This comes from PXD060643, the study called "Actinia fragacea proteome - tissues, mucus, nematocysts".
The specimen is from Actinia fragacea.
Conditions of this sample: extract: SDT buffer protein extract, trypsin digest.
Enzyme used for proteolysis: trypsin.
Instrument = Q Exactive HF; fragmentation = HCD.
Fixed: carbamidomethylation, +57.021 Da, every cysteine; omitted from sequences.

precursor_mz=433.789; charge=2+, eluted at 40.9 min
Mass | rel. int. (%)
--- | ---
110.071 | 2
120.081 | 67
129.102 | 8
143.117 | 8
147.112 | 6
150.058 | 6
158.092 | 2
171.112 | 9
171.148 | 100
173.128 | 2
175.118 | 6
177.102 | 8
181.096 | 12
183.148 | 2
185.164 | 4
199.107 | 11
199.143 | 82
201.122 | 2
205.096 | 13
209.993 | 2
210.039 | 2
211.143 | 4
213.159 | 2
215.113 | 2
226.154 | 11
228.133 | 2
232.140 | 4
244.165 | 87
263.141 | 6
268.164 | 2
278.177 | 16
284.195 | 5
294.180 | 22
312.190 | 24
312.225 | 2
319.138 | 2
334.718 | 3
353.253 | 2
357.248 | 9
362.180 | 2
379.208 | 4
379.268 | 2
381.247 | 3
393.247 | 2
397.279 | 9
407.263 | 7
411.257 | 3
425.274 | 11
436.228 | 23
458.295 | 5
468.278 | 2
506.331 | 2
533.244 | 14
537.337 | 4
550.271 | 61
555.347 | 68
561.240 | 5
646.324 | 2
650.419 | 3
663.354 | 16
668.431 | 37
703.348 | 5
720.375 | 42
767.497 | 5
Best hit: VVIPTIPK
Chance of being right: 0.99
PTMs: none | Calculated mass: 865.5637 Da | Explained intensity: 61% | Source protein: Uncharacterized protein LOC116307656 (LOC116307656, A0A6P8J2K8) | Termini: one end was not made by the enzyme
Peaks accounted for:
ion	m/z
y1+	147.112
y2+	244.165
y3+	357.248
y4+	458.295
y5+	555.347
y5++	278.177
y6+	668.431
y6++	334.718
y7+	767.497
b2+	199.143
b3+	312.225
y1-H2O+	129.102
y2-H2O+	226.154
y5-H2O+	537.337
y6-H2O+	650.419
a2+	171.148
parent-NH3++	425.274
int PT-CO	171.112
int PT-H2O	181.096
int IP-CO	183.148
int VI-CO	185.164
int PT	199.107
int IP	211.143
int VI	213.159
int IPT-H2O	294.180
int IPT	312.190
int VIPT	411.257